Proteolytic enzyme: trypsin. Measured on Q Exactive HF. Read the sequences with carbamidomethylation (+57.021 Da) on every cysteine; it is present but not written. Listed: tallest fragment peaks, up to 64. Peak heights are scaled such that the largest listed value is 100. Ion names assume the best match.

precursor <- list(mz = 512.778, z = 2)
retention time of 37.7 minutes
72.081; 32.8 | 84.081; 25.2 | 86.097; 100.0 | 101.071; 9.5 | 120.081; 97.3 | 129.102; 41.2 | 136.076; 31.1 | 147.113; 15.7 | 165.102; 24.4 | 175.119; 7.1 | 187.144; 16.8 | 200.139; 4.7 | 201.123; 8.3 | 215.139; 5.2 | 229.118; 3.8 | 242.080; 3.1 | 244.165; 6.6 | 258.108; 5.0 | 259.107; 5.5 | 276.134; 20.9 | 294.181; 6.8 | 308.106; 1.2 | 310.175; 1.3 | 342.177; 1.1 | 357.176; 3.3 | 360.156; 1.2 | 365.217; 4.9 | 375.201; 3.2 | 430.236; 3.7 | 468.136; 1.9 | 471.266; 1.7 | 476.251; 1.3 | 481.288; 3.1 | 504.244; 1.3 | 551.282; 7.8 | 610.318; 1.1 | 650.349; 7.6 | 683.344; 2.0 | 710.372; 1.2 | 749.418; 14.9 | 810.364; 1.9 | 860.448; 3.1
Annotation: 72.081: Imm-V, 84.081: Imm-K-NH3, 101.071: Imm-Q, 120.081: Imm-F, 129.102: y1-H2O, 147.113: y1, 258.108: internal-GEA, 259.107: b2-NH3, 276.134: b2, 294.181: y2, 357.176: internal-VGEA, 365.217: y3, 375.201: b3, 430.236: y8-H2O++, 476.251: y4-H2O, 551.282: y5, 650.349: y6, 749.418: y7, 860.448: y8-NH3
Suggested sequence: FQVVGEAFK
Confidence: almost certain, 99%
Mods: none | Share of listed intensity explained: 57% | Cleavages seen: 6 of 8 | Measured neutral mass: 1023.541 Da | Residues the ladder does not order: F1-Q2, G5-E6